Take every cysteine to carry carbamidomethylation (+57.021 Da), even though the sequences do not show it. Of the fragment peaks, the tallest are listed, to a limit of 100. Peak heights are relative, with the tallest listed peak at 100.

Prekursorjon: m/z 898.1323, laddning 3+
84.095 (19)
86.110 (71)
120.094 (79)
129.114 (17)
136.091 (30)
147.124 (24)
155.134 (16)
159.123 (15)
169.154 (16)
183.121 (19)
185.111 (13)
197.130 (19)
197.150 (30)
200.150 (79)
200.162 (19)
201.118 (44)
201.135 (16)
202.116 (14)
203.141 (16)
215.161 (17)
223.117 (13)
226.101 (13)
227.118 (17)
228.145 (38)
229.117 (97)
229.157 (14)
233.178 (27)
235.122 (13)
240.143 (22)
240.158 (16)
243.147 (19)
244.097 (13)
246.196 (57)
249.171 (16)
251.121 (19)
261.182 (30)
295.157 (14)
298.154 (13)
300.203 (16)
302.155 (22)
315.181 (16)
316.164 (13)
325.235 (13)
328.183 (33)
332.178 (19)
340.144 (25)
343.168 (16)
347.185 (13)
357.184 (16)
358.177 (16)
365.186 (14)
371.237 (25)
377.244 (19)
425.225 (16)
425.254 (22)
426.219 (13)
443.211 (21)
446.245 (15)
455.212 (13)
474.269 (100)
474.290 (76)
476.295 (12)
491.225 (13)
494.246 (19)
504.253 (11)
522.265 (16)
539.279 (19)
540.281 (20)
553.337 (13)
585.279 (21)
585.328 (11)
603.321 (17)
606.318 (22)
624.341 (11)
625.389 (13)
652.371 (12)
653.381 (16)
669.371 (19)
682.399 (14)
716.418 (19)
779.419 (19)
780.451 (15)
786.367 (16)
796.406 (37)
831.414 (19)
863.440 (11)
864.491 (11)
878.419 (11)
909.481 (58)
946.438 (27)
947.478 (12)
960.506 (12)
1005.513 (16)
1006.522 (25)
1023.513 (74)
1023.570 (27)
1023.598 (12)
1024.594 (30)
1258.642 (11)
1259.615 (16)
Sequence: NIEKPVLDNIFLYSVDDLEPMVK with an M+1 precursor
Reliability: leaning
Alternatives: N(+0.98)IEKPVLDNIFLYSVDDLEPMVK, doubtful
Interpreted peaks for the leading candidate: y4 474.269, y5 603.321, y5(2+) 302.155, y6 716.418, y7 831.414, y8 946.438, b3 357.184, b4(2+) 243.147, b8 909.481, b9 1023.570, b13(2+) 780.451, y2-NH3 229.157, y5-H2O 585.328, b3-NH3 340.144, b8-H2O(2+) 446.245, b9-H2O 1005.513, b9-NH3 1006.522, b15-H2O(2+) 864.491

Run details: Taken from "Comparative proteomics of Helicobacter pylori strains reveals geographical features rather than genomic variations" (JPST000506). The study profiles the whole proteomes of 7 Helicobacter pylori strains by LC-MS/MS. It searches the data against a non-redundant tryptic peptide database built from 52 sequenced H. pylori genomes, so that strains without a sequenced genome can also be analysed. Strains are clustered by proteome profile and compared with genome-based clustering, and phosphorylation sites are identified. The sample: organism: Helicobacter pylori. The digestion used trypsin.